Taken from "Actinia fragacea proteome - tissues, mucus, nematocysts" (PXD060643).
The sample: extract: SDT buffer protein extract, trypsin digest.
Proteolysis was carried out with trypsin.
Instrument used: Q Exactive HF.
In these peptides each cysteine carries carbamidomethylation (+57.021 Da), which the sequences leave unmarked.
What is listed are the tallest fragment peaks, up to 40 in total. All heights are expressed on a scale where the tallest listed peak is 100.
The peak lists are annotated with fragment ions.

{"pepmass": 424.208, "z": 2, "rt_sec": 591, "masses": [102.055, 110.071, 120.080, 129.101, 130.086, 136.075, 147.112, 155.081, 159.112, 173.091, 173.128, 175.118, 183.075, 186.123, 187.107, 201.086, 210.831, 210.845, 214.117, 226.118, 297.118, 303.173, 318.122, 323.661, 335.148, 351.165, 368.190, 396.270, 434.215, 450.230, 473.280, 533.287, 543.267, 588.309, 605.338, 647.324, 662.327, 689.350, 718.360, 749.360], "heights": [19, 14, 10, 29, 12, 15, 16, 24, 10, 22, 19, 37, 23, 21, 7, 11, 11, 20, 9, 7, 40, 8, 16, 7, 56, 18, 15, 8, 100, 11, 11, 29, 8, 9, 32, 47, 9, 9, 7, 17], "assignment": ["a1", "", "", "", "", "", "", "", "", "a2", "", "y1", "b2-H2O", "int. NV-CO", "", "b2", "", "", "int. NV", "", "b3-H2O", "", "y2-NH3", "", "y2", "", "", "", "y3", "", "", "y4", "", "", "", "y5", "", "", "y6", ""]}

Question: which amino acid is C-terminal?
R (arginine).

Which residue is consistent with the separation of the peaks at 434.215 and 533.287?
The peaks are 99.072 apart, matching valine (V) with residue mass 99.068.

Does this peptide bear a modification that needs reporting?
None to report.

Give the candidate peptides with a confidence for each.
- EANVVCR (almost certain)

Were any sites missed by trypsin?
No missed cleavages.